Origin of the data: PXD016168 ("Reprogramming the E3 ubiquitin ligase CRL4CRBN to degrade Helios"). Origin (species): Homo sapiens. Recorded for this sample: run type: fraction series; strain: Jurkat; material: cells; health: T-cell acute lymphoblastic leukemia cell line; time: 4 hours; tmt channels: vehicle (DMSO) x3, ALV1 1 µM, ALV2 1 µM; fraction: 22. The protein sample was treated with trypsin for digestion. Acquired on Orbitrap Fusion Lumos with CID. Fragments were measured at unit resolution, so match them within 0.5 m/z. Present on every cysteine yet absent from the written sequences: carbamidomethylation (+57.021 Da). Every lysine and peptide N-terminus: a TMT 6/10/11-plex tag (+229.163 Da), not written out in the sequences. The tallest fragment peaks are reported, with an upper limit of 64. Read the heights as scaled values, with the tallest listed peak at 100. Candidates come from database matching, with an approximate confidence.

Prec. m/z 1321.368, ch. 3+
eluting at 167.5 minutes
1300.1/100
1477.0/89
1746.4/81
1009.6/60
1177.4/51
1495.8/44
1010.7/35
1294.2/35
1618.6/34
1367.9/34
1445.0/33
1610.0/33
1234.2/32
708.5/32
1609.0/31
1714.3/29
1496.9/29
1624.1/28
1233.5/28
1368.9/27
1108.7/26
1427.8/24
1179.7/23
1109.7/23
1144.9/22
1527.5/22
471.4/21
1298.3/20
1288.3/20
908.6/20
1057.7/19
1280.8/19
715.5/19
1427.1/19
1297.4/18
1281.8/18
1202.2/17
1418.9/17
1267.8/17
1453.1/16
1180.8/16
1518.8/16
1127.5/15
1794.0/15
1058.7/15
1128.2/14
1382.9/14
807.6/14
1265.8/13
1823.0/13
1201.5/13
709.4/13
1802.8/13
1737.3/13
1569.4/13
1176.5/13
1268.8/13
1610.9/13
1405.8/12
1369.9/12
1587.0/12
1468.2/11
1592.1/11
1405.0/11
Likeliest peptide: QIPFPSGTPLHANSM[+15.9949]VSENVIQSTAVTTVSSGTK via the M+2 peak (55%); alternatively QIPFPSGTPLHAN[+0.9840]SM[+15.9949]VSENVIQSTAVTTVSSGTK via the M+1 peak (20%); alternatively QIPFPSGTPLHANSM[+15.9949]VSEN[+0.9840]VIQSTAVTTVSSGTK via the M+1 peak (15%)
A deamidated peptide is hard to tell from a heavier isotope of the unmodified one.
Protein: Aminoacyl tRNA synthase complex-interacting multifunctional protein 1 (AIMP1, Q12904); Position in protein: 77-110; Protein's organism: Homo sapiens; Neutral mass: 3961.082 Da (M+2 peak)
Peak assignments (best match):
708.5	y5
807.6	y6
908.6	y7
1009.6	y8
1108.7	y9
1179.7	y10
1280.8	y11
1367.9	y12
1495.8	y13
1609.0	y14
471.4	b2
715.5	b4
1057.7	b8
1267.8	b10
1405.0	b11
1127.5	b19²⁺
1176.5	b20²⁺
1233.5	b21²⁺
1297.4	b22²⁺
1427.1	b25²⁺
1714.3	b31²⁺
1234.2	y22-H2O²⁺
1288.3	b22-H2O²⁺
709.4	y5 M+1
1010.7	y8 M+1
1058.7	b8 M+1
1109.7	y9 M+1
1180.8	y10 M+1
1268.8	b10 M+1
1281.8	y11 M+1
1368.9	y12 M+1
1405.8	b11 M+1
1496.9	y13 M+1
1610.0	y14 M+1